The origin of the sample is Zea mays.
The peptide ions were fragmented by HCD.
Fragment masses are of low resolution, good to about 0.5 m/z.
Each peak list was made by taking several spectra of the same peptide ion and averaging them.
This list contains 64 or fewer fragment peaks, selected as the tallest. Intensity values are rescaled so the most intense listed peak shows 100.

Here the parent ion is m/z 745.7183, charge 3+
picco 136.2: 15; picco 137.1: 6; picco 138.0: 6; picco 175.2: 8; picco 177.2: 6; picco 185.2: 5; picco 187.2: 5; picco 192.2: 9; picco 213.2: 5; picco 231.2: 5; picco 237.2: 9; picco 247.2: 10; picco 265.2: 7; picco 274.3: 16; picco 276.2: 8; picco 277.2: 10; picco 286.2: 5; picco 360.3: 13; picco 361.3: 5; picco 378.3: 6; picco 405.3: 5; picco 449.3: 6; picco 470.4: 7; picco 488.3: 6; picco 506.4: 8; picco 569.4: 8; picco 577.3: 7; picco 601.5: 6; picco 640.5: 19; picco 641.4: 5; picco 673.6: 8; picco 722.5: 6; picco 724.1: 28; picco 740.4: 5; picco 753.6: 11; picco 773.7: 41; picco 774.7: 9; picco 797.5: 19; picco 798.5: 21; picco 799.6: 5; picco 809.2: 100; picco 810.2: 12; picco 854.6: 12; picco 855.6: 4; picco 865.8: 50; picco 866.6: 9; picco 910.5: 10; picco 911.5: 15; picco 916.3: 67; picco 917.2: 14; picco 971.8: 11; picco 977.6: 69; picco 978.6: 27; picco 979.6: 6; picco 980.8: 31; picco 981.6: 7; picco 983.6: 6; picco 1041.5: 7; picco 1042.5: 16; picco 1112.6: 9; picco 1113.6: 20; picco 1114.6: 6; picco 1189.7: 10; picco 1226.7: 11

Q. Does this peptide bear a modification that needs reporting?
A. No modifications to list.

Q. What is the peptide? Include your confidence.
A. {"AGFETLAVTRPDPSAGVYEVR": 0.99}

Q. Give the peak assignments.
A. 175.2 -> y1 | 274.3 -> y2 | 722.5 -> y6 | 977.6 -> y9 | 1189.7 -> y11 | 673.6 -> y12²⁺ | 724.1 -> y13²⁺ | 773.7 -> y14²⁺ | 809.2 -> y15²⁺ | 865.8 -> y16²⁺ | 916.3 -> y17²⁺ | 980.8 -> y18²⁺ | 276.2 -> b3 | 405.3 -> b4 | 506.4 -> b5 | 488.3 -> b5-H2O | 601.5 -> b6-H2O | 136.2 -> Imm-Y | 978.6 -> y9+i

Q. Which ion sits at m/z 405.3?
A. What appears at m/z 405.3 is b4, namely the first 4 residues (AGFE), charge 1+.

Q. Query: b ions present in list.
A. b3, b4 and b5.

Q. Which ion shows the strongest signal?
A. That's y15²⁺ at m/z 809.2, in other words the last 15 residues (AVTRPDPSAGVYEVR), charge 2+.